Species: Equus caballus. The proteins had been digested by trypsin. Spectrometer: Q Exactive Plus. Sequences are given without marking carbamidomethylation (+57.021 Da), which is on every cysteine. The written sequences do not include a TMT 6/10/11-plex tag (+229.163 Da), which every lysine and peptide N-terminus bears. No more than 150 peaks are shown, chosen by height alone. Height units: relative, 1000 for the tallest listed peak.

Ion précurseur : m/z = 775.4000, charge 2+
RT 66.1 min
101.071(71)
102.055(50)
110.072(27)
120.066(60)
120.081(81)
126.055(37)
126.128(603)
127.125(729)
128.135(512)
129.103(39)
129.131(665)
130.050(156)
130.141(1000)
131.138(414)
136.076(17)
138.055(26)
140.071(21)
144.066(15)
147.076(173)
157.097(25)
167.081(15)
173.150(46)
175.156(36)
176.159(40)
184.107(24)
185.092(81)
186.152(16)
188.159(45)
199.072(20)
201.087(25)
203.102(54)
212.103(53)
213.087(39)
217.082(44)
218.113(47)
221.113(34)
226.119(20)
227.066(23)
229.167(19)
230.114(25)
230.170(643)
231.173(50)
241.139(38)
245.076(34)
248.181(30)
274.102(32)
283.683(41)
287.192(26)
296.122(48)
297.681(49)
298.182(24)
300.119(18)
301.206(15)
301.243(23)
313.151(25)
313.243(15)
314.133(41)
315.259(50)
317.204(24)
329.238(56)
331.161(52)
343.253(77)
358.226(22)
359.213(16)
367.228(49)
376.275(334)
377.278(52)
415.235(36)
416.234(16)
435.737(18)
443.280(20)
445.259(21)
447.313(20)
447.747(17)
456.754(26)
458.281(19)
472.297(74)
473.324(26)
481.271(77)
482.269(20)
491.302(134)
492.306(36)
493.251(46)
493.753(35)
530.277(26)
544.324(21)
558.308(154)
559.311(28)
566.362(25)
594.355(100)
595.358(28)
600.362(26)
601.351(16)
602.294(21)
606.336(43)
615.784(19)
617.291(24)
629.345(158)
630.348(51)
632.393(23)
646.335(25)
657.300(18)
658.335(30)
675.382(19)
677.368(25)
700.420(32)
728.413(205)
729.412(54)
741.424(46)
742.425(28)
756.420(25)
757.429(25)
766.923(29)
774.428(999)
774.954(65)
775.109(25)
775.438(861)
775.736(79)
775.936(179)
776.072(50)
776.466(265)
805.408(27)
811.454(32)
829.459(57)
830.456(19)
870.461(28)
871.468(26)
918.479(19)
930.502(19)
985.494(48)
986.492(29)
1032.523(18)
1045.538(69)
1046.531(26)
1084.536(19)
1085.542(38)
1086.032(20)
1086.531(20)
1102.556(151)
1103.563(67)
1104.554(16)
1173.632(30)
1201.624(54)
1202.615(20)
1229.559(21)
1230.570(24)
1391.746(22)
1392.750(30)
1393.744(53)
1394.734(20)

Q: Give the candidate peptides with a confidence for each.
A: VNDAVTTDGVQTT
Estimated confidence: secure

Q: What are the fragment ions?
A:
y1 120.066
y2 221.113
b1 329.238
b2 443.280
b3 558.308
b4 629.345
b5 728.413
b6 829.459
b7 930.502
b8 1045.538
b9 1102.556
b10 1201.624
y1-H2O 102.055
y2-H2O 203.102
y3-H2O 331.161
b6-H2O 811.454
b9-H2O 1084.536
a1 301.243
a4 601.351
a5 700.420
a10 1173.632
internal TDG 274.102
Imm-Q 101.071
cleaved tag 230.170
reporter ion 126.128
reporter ion 127.125
reporter ion 128.135
reporter ion 129.131
reporter ion 130.141
reporter ion 131.138
cleaved tag M+1 231.173
b3 M+1 559.311
b4 M+1 630.348
b5 M+1 729.412
b6 M+1 830.456
b9 M+1 1103.563

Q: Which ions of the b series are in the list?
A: b1, b2, b3, b4, b5, b6, b7, b8, b9 and b10.

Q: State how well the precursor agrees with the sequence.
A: The m/z calculates to 775.3990, so the error is +1.3 ppm.

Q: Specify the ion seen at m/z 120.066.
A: m/z 120.066 is y1: the last residue (T), charge 1+.